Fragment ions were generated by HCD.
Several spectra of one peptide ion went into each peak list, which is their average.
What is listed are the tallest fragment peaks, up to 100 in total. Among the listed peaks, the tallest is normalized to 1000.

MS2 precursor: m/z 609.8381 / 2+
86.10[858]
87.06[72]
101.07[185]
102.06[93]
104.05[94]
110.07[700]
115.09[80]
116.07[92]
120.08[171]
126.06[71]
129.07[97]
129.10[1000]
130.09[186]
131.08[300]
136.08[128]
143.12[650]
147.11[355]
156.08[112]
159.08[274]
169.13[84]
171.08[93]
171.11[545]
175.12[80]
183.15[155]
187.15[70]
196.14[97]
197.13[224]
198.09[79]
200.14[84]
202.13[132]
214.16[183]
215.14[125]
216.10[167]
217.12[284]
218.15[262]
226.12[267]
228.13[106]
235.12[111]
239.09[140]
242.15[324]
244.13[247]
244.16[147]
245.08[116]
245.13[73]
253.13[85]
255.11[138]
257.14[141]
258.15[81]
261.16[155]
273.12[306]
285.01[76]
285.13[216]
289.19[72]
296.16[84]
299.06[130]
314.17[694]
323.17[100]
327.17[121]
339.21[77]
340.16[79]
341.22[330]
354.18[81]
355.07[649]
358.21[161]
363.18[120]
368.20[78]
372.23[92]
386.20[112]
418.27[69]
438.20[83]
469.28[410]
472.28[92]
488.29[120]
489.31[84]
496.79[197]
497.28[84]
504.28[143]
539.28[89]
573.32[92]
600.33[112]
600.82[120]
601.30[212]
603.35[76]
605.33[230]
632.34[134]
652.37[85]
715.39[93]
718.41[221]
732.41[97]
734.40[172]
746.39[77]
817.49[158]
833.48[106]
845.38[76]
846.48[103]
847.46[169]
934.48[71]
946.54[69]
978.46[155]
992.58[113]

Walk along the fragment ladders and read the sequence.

The precursor, m/z 609.8381 with charge state 2+, has neutral mass 1217.662 Da.

Here is the y series, read from the C-terminus and starting from water plus a proton (19.018):
y1 147.11: +128.09 = K
y2 218.15: +71.04 = A
y3 289.19: +71.04 = A
y 504.28: +215.09 = a gap that fits N + T, or Q + S (order open)
y 605.33: +101.05 = T
y 718.41: +113.08 = L/I
y 833.48: +115.07 = V(+15.99)
Delta (MH+ - last y): 385.19 = an unassigned stretch

b series from the N-terminal end, starting value H+ (1.007):
b2 159.08: +158.07 = a gap that fits A + S, or G + T (order open)
b3 216.10: +57.02 = G
b4 273.12: +57.02 = G
b5 386.20: +113.08 = L/I
b 715.39: +329.19 = an unassigned stretch

Combined: {158.07}GGLV[Oxidation]LT{215.09}AAK. These steps give only the mass of each gap. L = Leu or Ile.

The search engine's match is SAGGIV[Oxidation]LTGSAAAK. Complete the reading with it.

- SA: calculated 158.069, observed 158.07
- GSA: calculated 215.091, observed 215.09
The peptide's calculated mass is 1217.662 Da.

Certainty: almost certain, 99%
Identified fragments: 129.10 y1-H2O, 86.10 immonium L/I, 147.11 y1, 273.12 b4, 131.08 a2, 159.08 b2, 218.15 y2, 605.33 y7, 718.41 y8, 130.09 y1-NH3, 216.10 b3, 358.21 a5, 504.28 y6, 255.11 b4-H2O, 600.82 prec-H2O++, 386.20 b5, 228.13 int. GGI, 833.48 y9, 715.39 b8, 200.14 y2-H2O, 198.09 b3-H2O, 368.20 b5-H2O, 289.19 y3